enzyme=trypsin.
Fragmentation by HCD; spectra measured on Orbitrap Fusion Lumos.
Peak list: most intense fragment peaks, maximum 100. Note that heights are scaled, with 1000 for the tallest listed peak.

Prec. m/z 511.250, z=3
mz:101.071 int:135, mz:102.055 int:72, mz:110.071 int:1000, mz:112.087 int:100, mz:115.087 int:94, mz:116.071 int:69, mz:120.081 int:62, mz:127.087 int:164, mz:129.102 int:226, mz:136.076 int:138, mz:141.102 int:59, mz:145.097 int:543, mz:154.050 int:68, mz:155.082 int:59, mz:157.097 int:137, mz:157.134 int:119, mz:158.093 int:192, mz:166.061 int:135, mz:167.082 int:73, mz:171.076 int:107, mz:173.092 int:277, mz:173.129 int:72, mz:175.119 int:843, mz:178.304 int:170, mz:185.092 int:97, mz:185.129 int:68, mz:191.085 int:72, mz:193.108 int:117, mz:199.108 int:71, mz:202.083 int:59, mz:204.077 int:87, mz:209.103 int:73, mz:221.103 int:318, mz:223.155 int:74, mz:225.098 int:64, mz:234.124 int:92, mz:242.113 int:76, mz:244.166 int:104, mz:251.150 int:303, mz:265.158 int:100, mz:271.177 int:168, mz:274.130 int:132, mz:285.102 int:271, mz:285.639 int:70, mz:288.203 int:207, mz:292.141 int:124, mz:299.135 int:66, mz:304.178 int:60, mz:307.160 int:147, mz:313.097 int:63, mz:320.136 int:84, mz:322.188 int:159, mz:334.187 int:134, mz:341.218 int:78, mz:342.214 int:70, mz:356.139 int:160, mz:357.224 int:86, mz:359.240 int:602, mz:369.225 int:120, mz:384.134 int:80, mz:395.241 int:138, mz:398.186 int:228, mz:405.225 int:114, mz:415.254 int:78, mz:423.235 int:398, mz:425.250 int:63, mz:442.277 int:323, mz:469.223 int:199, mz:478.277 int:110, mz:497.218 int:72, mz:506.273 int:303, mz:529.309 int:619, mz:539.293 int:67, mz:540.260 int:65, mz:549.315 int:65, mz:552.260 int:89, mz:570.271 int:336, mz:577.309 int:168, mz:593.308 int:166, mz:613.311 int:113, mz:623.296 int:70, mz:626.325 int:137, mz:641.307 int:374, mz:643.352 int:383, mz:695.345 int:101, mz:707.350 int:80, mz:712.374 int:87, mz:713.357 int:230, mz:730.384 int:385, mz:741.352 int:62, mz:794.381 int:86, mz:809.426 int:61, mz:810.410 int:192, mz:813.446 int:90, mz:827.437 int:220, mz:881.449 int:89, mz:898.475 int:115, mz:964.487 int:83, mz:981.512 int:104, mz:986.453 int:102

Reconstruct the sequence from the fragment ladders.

The precursor ion (m/z 511.250, charge 3+) has a neutral mass of 1530.728 Da.

y ions read from the C-terminal end; the starting point is water plus a proton (19.018):
y1 175.119: +156.101 = R
y2 288.203: +113.084 = L/I
y3 359.240: +71.037 = A
y4 506.273: +147.033 = M(+15.99)
y5 593.308: +87.035 = S
y6 707.350: +114.042 = N
y7 794.381: +87.031 = S
Beyond the last y ion, up to the whole peptide (MH+): 737.35 = an open gap

Take a proton (1.007) as the start and read the b series from the N-terminus:
b2 173.092: +172.085 = a gap that could be A + T
b4 423.235: +250.143 = a gap that could be H + L/I
b5 570.271: +147.036 = M(+15.99)
b6 641.307: +71.036 = A

b 641.307 plus y 794.381 differs from the neutral mass plus two protons by 97.05 = P

So far the sequence reads [gap 172.085][gap 250.143]M(ox)APSNSM(ox)ALR, with masses in place of the unread parts. Mass does not tell L from I, so L stands for either.

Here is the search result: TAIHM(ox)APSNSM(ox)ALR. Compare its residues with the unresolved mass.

172.085 = TA (calculated 172.085)
250.143 = IH (calculated 250.143)
Its calculated mass is 1530.728 Da, and the precursor gives 1530.728.

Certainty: very strong
Fragment assignments:
* 110.071 = immonium H
* 175.119 = y1
* 529.309 = y5-CH4SO
* 359.240 = y3
* 145.097 = a2
* 423.235 = b4
* 730.384 = y7-CH4SO
* 643.352 = y6-CH4SO
* 641.307 = b6
* 570.271 = b5
* 442.277 = y4-CH4SO
* 506.273 = y4
* 173.092 = b2
* 398.186 = int(IHM(ox))
* 827.437 = y8-CH4SO
* 288.203 = y2
* 469.223 = int(AIHM(ox))
* 158.093 = y1-NH3
* 577.309 = b6-CH4SO
* 271.177 = y2-NH3
* 593.308 = y5
* 356.139 = int(HM(ox)A)
* 322.188 = int(AIH)
* 395.241 = a4
* 898.475 = y9-CH4SO
* 405.225 = b4-H2O
* 613.311 = a6
* 112.087 = immonium R-NH3
* 552.260 = b5-H2O
* 794.381 = y7
* 707.350 = y6
* 285.639 = b5++
* 342.214 = y3-NH3
* 623.296 = b6-H2O
* 299.135 = int(PSN)
* 155.082 = b2-H2O